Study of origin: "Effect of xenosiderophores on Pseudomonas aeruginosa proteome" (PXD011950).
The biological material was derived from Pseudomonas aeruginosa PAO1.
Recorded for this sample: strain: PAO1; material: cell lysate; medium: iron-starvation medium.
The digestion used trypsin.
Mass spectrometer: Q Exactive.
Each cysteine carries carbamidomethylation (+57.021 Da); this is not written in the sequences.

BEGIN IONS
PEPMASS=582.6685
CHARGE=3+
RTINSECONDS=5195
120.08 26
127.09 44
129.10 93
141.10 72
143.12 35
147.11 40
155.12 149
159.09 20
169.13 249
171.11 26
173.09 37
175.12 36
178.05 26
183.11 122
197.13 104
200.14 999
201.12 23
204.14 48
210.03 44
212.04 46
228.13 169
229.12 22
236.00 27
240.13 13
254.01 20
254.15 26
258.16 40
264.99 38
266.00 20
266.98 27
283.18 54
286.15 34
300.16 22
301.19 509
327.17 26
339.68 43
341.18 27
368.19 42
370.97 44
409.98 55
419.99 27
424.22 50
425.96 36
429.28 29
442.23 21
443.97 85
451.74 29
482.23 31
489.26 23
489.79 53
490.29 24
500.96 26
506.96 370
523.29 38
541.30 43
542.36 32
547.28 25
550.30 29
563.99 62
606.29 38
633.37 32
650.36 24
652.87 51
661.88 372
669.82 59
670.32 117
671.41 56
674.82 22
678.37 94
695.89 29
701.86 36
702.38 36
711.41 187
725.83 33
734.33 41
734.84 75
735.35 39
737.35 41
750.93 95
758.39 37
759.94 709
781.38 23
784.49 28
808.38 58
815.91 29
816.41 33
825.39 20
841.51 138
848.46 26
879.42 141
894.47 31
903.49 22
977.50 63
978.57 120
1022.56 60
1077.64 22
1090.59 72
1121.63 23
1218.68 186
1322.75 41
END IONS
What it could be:
1. NIPVGSTVHGIELKPGK	near certain
Formula: C78H132N22O23
Calculated monoisotopic mass: 1744.9836 Da
Bond coverage: 14 of 16
Protein: Large ribosomal subunit protein uL2 (rplB, Q9HWD8)
Taxon: Pseudomonas aeruginosa
Measured neutral mass: 1744.984 Da
Order not shown by the fragments: N1-I2, S6-T7
Fragment assignments:
a2+: 200.14
y15++: 759.94
y3+: 301.19
y13++: 661.88
y15+++: 506.96
int PV-CO: 169.13
y14++: 711.41
b2+: 228.13
y8+: 841.51
int TV-H2O: 183.11
y9+: 978.57
int PV: 197.13
y15-H2O++: 750.93
y1-H2O+: 129.10
y6+: 671.41
y3-H2O+: 283.18
y9++: 489.79
y13-H2O++: 652.87
y2+: 204.14
int PVGSTV: 541.30
y13+: 1322.75
y1+: 147.11
int GI-CO: 143.12
y5+: 542.36
y12++: 633.37
y4+: 429.28
b6-H2O+: 550.30
y7+: 784.49
int PVGS: 341.18
int GI: 171.11
int PVG: 254.15
b13-H2O++: 650.36
int TV: 201.12
int GIE: 300.16
y10+: 1077.64
int PVGST: 442.23